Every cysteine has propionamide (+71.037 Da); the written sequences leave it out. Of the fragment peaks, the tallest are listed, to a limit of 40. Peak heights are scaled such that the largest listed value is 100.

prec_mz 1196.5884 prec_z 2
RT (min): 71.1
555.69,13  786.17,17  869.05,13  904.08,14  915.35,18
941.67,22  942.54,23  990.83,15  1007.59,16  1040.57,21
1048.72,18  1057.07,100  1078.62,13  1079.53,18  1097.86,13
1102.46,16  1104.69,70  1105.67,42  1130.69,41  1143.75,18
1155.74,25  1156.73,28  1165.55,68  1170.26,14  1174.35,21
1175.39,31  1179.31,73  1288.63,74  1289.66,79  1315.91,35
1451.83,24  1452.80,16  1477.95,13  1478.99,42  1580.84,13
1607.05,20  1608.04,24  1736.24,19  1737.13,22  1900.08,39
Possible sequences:
- TLVVGLTEKYPLYEEYNVM(+15.99)D, 90%
Mods: oxidation on M19
Elemental formula: C109H166N22O36S
Calculated mass: 2391.1556 Da
Error: +2.8 ppm
Intensity explained: 35%
Cleavages seen: 7 of 19
From protein: Serine hydroxymethyltransferase (glyA, Q183G0)
Protein positions: 395-414
Species: Clostridioides difficile
Neutral mass: 2391.162 Da
Order not fixed by the main ion series: T1-V4, G5-K9, P11-L12, Y16-D20
Matched peaks: y6 at 786.17, y7 at 915.35, y8 at 1078.62, y10 at 1288.63, y11 at 1451.83, y16(2+) at 990.83, b9 at 941.67, b10 at 1104.69, b13 at 1477.95, b14 at 1607.05, b15 at 1736.24, a6 at 555.69, b10 13C at 1105.67, y11 13C at 1452.80, b14 13C at 1608.04, b15 13C at 1737.13

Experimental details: Species sampled: Clostridioides difficile 630. Sample details: strain: 630Δerm; material: cells; extract: cytosolic protein fraction; medium: brain heart infusion (BHI) complex medium; time: late exponential phase; internal standard: 15N-labelled cells grown on 15N-CDCM. The protease here was trypsin. The instrument was LTQ Orbitrap Velos, and the fragmentation method was CID. MS2 resolution: low (0.5 m/z tolerance).